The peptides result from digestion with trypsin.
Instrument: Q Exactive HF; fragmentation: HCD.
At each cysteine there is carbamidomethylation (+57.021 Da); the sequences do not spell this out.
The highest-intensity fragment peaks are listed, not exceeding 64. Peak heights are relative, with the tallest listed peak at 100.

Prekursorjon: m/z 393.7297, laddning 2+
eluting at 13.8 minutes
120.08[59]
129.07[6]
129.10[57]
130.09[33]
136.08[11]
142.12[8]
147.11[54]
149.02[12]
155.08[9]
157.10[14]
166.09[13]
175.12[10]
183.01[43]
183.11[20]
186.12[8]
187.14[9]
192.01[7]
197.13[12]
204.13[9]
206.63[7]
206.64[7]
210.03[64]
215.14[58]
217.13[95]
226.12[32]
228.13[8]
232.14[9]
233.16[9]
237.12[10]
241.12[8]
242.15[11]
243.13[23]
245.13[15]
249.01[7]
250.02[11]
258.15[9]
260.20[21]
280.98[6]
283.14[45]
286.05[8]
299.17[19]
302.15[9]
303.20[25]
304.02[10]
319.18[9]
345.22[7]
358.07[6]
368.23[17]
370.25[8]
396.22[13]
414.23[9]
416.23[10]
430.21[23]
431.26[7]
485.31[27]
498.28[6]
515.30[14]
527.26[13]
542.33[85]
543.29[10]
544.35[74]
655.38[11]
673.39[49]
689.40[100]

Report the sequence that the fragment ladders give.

For precursor m/z 393.7297 and charge 2+: neutral mass 785.445 Da.

Here is the y series, read from the C-terminus and starting from water plus a proton (19.018):
y1 147.11: +128.09 = K
y2 260.20: +113.09 = L/I
y4 485.31: +225.11 = a gap that fits P + Q (order open)
y5 542.33: +57.02 = G
y6 689.40: +147.07 = F
Spacing between the final y ion and MH+: 97.05 = P

From the N-terminus, the b series, with one proton (1.007) as its origin:
b2 245.13: +244.12 = a gap that fits F + P, or L/I + M (order open)
b3 302.15: +57.02 = G
b5 527.26: +225.11 = a gap that fits P + Q (order open)
Interval from the last b ion to the full peptide (MH+ less H2O): 241.18 = a gap that fits K + L/I (order open)

These singly charged ions give only part of the sequence: PFG[gap 225.11]LK. L = Leu or Ile.

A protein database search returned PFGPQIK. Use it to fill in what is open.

- PQ: calculated 225.111, observed 225.11
Total: 785.444 Da calculated, 785.445 Da from the precursor.

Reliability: 0.95
Labelled peaks:
147.11: y1
260.20: y2
485.31: y4
542.33: y5
689.40: y6
245.13: b2
302.15: b3
527.26: b5
129.10: y1-H2O
130.09: y1-NH3
370.25: y3-H2O
217.13: a2
283.14: int. GPQ
396.22: int. GPQI
430.21: int. FGPQ
120.08: immonium F